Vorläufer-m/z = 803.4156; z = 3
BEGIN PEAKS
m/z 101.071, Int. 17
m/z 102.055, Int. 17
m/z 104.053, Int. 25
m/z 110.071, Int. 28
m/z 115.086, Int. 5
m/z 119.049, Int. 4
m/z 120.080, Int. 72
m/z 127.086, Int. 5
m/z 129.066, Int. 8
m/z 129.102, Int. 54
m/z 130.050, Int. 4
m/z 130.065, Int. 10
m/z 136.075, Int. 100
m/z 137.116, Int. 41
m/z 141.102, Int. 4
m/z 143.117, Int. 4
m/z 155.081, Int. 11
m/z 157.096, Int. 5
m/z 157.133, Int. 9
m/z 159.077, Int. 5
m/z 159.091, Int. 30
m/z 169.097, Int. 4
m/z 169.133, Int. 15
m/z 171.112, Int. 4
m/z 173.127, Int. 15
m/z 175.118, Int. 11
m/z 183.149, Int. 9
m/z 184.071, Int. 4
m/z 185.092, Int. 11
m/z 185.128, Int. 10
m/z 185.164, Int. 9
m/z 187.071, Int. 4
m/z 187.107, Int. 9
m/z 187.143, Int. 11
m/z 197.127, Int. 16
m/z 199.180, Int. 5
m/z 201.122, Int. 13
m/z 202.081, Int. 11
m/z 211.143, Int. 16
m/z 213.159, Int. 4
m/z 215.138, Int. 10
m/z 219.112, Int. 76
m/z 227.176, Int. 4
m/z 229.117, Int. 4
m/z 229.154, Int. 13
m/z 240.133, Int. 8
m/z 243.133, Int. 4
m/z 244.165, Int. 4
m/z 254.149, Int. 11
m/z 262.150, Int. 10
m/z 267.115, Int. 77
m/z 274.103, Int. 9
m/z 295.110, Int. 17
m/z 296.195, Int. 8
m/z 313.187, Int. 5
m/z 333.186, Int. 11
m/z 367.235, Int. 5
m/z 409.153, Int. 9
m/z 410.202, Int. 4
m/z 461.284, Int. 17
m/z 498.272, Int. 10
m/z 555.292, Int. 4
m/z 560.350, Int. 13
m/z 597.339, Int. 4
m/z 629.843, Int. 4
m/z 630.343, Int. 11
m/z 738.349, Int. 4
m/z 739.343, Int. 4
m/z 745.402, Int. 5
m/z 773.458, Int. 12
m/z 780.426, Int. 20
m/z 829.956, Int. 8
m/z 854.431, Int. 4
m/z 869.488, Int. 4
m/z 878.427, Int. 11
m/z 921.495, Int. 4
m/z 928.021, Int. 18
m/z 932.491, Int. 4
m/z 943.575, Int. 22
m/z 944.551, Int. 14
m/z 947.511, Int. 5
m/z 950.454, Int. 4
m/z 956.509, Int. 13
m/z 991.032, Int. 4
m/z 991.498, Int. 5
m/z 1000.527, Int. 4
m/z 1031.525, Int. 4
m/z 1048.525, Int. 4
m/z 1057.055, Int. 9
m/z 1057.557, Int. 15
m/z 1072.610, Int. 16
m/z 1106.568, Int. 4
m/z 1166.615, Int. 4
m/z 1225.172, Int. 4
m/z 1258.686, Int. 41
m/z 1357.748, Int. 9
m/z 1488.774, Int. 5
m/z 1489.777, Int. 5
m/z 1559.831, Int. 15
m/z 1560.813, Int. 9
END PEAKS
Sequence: YMNSGPVVAMVWEGLNVVKTGR with an M+1 precursor - 0.90
Mods: none | Calculated mass: 2406.2188 Da | Share of listed intensity explained: 46% | Measured neutral mass: 2407.225 Da (M+1 peak) | Stretches of unproven order: Y1-M2, P6-V7, G14-L15, N16-V17, T20-G21
Fragment ions: 102.06 [imm. E] | 104.05 [imm. M] | 136.08 [imm. Y] | 159.09 [imm. W] | 175.12 [y1+] | 254.15 [internal GPV] | 267.12 [a2+] | 295.11 [b2+] | 296.20 [internal PVV] | 313.19 [internal NVV] | 333.19 [y3+] | 367.24 [internal PVVA] | 409.15 [b3+] | 461.28 [y4+] | 498.27 [internal PVVAM] | 560.35 [y5+] | 597.34 [internal PVVAMV] | 629.84 [y11++] | 630.34 [y11++ iso1] | 773.46 [y7+] | 780.43 [y14++] | 829.96 [y15++] | 928.02 [y17++] | 943.58 [y9+] | 947.51 [y18-H2O++] | 956.51 [y18++] | 991.03 [y19-H2O++] | 1057.06 [y20++] | 1057.56 [y20++ iso1] | 1072.61 [y10+] | 1258.69 [y11+] | 1357.75 [y12+] | 1488.77 [y13+] | 1489.78 [y13+ iso1] | 1559.83 [y14+]

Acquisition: Organism of origin: Homo sapiens. The sample: material: cell lysate; method: SILAC, Q Exactive; silac pair: MCF-10A vs MCF-7. The digestion used trypsin. For these spectra the fragmentation method was HCD.